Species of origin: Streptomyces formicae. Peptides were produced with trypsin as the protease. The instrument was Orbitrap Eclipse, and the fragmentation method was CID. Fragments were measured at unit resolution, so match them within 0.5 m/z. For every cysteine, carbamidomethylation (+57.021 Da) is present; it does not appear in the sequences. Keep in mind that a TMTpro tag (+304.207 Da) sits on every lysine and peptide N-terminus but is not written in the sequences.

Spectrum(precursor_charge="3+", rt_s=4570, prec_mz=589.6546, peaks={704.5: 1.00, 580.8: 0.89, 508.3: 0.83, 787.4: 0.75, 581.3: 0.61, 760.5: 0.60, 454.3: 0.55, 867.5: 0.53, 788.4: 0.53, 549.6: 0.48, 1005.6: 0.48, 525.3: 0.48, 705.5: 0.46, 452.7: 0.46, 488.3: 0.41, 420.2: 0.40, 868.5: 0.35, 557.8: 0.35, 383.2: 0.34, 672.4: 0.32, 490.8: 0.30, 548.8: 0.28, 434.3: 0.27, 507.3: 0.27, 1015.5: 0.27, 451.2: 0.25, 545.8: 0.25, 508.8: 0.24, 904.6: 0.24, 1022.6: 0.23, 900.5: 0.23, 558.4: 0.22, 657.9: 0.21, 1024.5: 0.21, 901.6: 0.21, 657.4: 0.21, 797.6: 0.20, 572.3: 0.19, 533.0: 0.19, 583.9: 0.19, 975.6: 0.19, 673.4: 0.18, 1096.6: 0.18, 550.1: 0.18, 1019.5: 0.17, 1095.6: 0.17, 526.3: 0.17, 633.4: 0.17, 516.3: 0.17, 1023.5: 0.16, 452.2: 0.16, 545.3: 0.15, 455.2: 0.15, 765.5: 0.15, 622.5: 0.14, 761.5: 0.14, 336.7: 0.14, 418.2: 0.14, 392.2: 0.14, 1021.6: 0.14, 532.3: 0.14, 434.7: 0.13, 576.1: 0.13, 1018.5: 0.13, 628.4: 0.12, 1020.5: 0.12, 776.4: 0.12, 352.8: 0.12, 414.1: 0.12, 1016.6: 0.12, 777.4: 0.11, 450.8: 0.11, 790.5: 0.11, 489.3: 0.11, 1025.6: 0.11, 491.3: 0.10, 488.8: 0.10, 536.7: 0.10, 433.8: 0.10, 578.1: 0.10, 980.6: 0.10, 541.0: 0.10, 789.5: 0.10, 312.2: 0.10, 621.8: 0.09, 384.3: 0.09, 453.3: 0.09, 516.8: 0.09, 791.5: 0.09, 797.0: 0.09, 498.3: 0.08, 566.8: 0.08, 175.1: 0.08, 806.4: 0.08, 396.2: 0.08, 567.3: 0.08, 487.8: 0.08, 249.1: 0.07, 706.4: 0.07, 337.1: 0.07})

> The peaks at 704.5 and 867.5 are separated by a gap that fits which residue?
Difference 163.0, in line with tyrosine (Y) (residue mass 163.1).

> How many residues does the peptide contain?
Number of residues: 14.

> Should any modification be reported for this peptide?
No, there is none to report.

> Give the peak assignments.
704.5 b5, 787.4 y7, 454.3 y4, 867.5 b6, 525.3 y5, 705.5 b5 isotope, 868.5 b6 isotope, 383.2 y3, 672.4 y6, 490.8 b7(2+), 507.3 y5-18, 451.2 y8(2+), 900.5 y8, 558.4 b3-18, 657.4 b10(2+), 673.4 y6 isotope, 1095.6 b8, 526.3 y5 isotope, 633.4 b4, 455.2 y4 isotope, 532.3 y9(2+), 980.6 b7, 312.2 y2, 621.8 b9(2+), 384.3 y3 isotope, 797.0 b13(2+), 175.1 y1, 337.1 y6(2+)

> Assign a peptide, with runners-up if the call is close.
ALSGAYLDFAAAHR
Certainty: 99%

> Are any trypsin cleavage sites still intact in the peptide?
Missed sites: 0.

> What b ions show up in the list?
b4, b5, b6, b7, b8, b9, b10 and b13.